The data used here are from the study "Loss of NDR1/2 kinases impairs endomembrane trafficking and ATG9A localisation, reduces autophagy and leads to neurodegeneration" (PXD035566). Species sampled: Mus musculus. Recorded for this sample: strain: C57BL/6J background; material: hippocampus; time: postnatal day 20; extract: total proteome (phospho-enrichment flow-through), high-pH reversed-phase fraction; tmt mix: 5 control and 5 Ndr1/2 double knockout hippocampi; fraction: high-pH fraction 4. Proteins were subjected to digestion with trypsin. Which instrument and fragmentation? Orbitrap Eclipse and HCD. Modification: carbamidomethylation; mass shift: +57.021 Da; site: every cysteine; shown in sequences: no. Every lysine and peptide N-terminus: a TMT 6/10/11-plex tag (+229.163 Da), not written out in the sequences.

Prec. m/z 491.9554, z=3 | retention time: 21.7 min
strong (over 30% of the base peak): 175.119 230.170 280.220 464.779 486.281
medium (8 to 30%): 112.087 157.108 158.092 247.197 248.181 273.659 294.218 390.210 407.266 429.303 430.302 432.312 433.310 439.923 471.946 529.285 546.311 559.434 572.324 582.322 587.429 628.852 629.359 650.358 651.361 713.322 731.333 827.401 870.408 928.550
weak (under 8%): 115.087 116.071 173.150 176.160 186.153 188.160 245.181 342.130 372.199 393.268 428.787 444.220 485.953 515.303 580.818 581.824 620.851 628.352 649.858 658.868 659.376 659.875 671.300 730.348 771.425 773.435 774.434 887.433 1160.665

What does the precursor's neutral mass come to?
The neutral mass is 1472.844 Da, from (m/z − 1.00728) × 3.

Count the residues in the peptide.
8 residues in total.

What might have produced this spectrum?
KPEDTNRR, 0.99

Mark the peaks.
175.119 y_1, 546.311 y_4, 273.659 y_4^2, 887.433 y_7, 444.220 y_7^2, 587.429 b_1, 294.218 b_1^2, 407.266 b_3^2, 928.550 b_4, 464.779 b_4^2, 515.303 b_5^2, 572.324 b_6^2, 157.108 y_1-H2O, 158.092 y_1-NH3, 529.285 y_4-NH3, 870.408 y_7-NH3, 559.434 a_1, 485.953 p-H2O^3, 486.281 p-NH3^3, 342.130 int(PED), 372.199 int(TNR), 713.322 int(PEDTNR), 112.087 R-NH3 immonium, 230.170 cleaved tag